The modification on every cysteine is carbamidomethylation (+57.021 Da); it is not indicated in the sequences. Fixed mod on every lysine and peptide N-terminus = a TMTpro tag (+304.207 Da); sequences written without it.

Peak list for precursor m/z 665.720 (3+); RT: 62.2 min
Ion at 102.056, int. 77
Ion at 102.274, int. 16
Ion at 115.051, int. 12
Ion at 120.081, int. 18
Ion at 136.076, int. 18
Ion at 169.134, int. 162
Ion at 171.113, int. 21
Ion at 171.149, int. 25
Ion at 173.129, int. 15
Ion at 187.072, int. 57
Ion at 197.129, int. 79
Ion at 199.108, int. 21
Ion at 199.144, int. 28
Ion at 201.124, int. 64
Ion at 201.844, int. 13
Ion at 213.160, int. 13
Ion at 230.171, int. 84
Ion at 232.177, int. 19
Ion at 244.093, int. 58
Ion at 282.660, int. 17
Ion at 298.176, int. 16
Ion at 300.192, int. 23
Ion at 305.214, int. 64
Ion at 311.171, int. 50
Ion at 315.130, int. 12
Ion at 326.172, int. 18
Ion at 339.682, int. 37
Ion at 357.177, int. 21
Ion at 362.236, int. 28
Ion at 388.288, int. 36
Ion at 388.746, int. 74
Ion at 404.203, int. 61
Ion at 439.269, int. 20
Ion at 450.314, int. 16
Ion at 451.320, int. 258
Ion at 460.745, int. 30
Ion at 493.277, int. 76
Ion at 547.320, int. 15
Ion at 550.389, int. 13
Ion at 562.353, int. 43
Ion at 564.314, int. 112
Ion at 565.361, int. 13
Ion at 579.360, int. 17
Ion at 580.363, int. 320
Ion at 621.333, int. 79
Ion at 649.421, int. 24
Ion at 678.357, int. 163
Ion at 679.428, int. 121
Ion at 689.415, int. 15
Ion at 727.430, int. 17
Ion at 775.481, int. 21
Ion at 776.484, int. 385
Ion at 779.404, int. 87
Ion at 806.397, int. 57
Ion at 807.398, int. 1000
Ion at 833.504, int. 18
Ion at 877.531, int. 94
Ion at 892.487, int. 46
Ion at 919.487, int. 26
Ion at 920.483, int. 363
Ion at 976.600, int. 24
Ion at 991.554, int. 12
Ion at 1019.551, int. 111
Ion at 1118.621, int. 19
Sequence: GMAGGEIVVTPVEK
Estimated confidence: confident, 99%
Modifications: only the fixed ones; Elemental formula: C76[13C]14H153N17[15N]4O26S; Stretches of unproven order: none
Ion assignments: 451.320 y1, 580.363 y2, 679.428 y3, 776.484 y4, 388.746 y4++, 877.531 y5, 439.269 y5++, 976.600 y6, 362.236 b1, 493.277 b2, 564.314 b3, 621.333 b4, 678.357 b5, 807.398 b6, 920.483 b7, 1019.551 b8, 1118.621 b9, 562.353 y2-H2O, 779.404 a6, 892.487 a7, 991.554 a8, 115.051 int. GG, 169.134 int. PV-CO, 171.113 int. TP-CO, 171.149 int. VV-CO, 173.129 int. VT-CO, 187.072 int. GE, 197.129 int. PV, 199.108 int. TP, 199.144 int. VV, 201.124 int. VT, 213.160 int. IV, 244.093 int. GGE, 298.176 int. VTP, 300.192 int. VVT, 315.130 int. AGGE, 326.172 int. PVE, 357.177 int. GGEI, 102.056 imm E, 305.214 tag ion

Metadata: The sample was prepared from Arabidopsis thaliana. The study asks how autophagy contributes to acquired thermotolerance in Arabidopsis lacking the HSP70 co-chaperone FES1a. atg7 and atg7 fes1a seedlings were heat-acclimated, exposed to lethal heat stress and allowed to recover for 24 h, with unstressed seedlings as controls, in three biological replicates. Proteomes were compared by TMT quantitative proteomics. Conditions of this sample: material: seedlings; medium: MS solid medium. Proteins were digested with trypsin. Instrument: Q Exactive HF; fragmentation: HCD.